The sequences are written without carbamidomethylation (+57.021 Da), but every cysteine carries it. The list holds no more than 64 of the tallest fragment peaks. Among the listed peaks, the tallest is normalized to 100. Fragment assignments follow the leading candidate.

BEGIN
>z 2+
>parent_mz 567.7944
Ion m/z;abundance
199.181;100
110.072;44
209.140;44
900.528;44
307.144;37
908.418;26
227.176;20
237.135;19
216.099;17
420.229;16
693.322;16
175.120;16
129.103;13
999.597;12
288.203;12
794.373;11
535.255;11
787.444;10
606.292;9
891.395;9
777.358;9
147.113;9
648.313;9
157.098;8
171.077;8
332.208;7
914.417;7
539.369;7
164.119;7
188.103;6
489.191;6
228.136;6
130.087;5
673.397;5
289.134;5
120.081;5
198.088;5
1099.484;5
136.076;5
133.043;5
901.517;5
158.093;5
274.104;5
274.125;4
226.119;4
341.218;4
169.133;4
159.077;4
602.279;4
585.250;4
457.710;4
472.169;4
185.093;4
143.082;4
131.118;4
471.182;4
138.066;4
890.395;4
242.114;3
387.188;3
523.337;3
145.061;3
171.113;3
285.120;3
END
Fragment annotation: 147.11: y1, 307.14: y2, 420.23: y3, 535.26: y4, 606.29: y5, 693.32: y6, 794.37: y7, 908.42: y8, 227.18: b2, 341.22: b3, 129.10: y1-H2O, 130.09: y1-NH3, 289.13: y2-H2O, 891.40: y8-NH3, 199.18: a2, 159.08: int SA, 188.10: int NT-CO, 198.09: int NT-H2O, 216.10: int NT, 228.14: int IN, 274.10: int SAD, 274.13: int LC, 387.19: int SADL, 133.04: Imm-C(cam)
First choice: LINTSADLCK [0.99]
PTMs: only the fixed ones; Formula: C47H83N13O17S; Monoisotopic mass: 1133.5751 Da; Precursor error: -0.7 ppm; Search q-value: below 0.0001; Source protein: Phosphatidylglycerol/phosphatidylinositol transfer protein (npc-2, Q7RZ85)

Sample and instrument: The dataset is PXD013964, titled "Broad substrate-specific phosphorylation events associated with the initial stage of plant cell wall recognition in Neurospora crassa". Organism of origin: Neurospora crassa. Sample details: strain: FGSC 2489; genotype: wild type; medium: Vogel's salts, pre-grown on 2% sucrose; treatment: D-xylose; dose: 2 mM; time: 2 minute. Enzymatic digestion was performed using trypsin. For these measurements the instrument was Q Exactive.